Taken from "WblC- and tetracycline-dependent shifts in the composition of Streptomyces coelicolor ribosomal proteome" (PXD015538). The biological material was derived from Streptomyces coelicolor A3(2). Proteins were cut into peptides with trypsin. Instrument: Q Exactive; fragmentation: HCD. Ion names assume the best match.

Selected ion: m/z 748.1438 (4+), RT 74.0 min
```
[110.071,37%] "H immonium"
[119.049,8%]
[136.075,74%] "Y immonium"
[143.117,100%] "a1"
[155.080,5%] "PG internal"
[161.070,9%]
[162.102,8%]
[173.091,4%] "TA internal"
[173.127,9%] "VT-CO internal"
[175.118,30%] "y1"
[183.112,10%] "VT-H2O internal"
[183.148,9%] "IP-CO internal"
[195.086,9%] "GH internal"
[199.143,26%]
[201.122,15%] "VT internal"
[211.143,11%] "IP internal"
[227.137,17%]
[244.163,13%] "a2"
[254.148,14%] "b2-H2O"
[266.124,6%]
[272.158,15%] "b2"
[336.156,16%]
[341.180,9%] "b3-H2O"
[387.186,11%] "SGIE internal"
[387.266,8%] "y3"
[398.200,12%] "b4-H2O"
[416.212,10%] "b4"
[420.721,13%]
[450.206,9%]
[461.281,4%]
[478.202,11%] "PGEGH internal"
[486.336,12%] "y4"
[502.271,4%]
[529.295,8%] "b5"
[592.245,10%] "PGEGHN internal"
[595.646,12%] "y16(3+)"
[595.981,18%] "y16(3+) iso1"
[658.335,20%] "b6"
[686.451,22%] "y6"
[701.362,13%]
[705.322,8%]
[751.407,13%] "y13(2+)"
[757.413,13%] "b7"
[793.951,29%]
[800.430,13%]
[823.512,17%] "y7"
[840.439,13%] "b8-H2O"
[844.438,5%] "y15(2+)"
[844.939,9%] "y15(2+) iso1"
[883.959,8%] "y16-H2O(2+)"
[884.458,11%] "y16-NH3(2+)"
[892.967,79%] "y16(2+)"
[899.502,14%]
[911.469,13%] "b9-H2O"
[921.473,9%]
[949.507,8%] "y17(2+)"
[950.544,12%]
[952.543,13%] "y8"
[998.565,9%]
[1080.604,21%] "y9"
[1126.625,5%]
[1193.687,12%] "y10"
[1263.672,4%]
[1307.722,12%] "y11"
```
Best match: [Carbamidomethyl]-LTSGIEVTAYIPGEGHNLQEHSIVLVR - moderate, 75%
Observed mass: 2988.546 Da